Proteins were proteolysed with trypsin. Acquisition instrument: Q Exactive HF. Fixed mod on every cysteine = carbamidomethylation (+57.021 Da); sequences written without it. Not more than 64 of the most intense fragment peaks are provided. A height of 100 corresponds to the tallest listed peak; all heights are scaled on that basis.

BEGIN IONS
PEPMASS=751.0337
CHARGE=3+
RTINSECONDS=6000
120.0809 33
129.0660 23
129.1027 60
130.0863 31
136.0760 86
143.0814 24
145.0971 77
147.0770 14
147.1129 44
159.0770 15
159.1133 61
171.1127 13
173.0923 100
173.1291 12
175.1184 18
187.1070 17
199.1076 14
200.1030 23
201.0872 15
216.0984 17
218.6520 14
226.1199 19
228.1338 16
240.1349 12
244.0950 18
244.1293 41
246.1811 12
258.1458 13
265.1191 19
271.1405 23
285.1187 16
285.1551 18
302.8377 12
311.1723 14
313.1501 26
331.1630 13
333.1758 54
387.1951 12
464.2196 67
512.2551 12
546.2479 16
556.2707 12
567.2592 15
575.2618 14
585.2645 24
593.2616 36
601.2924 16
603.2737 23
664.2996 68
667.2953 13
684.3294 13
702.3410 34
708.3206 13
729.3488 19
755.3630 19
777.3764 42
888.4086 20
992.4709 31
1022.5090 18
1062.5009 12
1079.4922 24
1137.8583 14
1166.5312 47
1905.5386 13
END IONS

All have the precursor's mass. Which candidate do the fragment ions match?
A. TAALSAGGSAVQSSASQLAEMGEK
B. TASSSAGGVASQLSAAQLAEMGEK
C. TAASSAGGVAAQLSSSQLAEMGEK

Select C (TAASSAGGVAAQLSSSQLAEMGEK).

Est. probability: 0.99
Fragment annotation: 173.0923 b2, 145.0971 a2, 664.2996 y6, 464.2196 y4, 129.1027 y1-H2O, 333.1758 y3, 1166.5312 y11, 147.1129 y1, 777.3764 y7, 244.1293 b3, 593.2616 y5, 702.3410 b9, 992.4709 y9, 130.0863 y1-NH3, 313.1501 b4-H2O, 1079.4922 y10, 585.2645 b8-H2O, 143.0814 int. AA, 200.1030 int. AQ, 603.2737 b8, 129.0660 int. AG, 271.1405 int. AAQ, 888.4086 y8-NH3, 755.3630 b10-H2O, 226.1199 b3-H2O, 285.1551 int. AGGV, 216.0984 int. SQ, 228.1338 int. GVA, 546.2479 b7, 201.0872 int. AE, 159.0770 int. AS, 575.2618 y11-NH3²⁺, 171.1127 int. VA, 258.1458 y2-H2O, 684.3294 b9-H2O, 331.1630 b4